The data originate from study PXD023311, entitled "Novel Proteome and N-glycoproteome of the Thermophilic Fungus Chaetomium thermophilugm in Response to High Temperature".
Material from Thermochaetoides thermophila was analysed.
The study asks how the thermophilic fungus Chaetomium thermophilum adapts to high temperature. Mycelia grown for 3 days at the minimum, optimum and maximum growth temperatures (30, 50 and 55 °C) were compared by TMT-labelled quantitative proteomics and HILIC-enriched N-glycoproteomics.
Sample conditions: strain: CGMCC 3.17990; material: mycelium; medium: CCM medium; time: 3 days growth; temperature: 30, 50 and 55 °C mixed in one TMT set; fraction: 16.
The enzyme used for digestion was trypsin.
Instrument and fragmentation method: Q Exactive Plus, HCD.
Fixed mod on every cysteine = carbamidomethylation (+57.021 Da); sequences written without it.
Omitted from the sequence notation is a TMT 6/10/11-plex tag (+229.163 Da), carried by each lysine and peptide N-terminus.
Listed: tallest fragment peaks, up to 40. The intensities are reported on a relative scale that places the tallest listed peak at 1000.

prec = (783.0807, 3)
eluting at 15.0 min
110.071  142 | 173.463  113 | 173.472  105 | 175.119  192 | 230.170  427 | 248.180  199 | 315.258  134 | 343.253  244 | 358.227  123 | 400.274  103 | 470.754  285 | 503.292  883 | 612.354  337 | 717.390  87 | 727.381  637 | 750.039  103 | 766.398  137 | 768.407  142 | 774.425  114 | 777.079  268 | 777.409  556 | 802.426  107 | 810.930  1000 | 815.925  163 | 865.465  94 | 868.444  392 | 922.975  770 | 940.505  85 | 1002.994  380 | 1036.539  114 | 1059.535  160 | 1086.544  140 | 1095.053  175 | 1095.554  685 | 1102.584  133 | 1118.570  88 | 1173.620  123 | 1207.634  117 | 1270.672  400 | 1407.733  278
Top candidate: LGPDDGRHPAGGTAVVDLNTR, 0.99
Mods: only the fixed ones; Protein match: Cellobiose dehydrogenase-like protein (CTHT_0022390, G0S434); Protein positions: 731-751
Annotation: 110.071 is H immonium; 175.119 is y1; 230.170 is intact tag; 315.258 is a1; 343.253 is b1; 400.274 is b2; 470.754 is b7++; 503.292 is y4; 612.354 is b4; 717.390 is y6; 727.381 is b5; 766.398 is b14++; 777.079 is precursor-H2O+++; 777.409 is precursor-NH3+++; 810.930 is y16++; 815.925 is b15++; 865.465 is b16++; 868.444 is y17++; 922.975 is b17++; 940.505 is b7; 1002.994 is y20++; 1036.539 is b19++; 1102.584 is y11; 1173.620 is y12; 1270.672 is y13; 1407.733 is y14